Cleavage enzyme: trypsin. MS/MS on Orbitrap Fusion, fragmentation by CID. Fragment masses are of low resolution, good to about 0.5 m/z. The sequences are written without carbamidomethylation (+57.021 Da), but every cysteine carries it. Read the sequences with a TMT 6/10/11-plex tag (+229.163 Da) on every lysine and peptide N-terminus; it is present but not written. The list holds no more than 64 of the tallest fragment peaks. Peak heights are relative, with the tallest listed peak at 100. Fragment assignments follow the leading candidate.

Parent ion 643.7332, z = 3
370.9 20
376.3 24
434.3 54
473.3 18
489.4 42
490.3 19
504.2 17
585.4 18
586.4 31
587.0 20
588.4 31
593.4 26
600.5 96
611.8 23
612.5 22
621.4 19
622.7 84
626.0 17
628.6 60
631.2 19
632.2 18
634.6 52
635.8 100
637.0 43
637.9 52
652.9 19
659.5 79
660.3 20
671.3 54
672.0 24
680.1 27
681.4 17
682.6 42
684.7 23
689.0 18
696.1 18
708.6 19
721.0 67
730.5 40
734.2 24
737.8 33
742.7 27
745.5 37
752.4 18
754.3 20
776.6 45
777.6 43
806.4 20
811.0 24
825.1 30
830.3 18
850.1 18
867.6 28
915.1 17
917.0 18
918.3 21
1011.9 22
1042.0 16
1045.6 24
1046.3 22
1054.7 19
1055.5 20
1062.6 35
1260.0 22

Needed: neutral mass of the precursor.
Neutral mass = 3 × (m/z − 1.00728) = 1928.178 Da.

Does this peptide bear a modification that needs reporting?
No, nothing to report.

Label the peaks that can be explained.
376.3: y1, 489.4: y2, 588.4: y3, 659.5: y4, 730.5: y5, 867.6: y6, 434.3: y6++, 593.4: b3, 1062.6: b7, 600.5: b8++, 635.8: b9++, 671.3: b10++, 721.0: b11++, 637.9: precursor-H2O+++, 490.3: y2 isotope, 660.3: y4 isotope

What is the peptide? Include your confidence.
HLLPCVIHAAVLK (0.99)

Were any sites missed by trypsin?
No.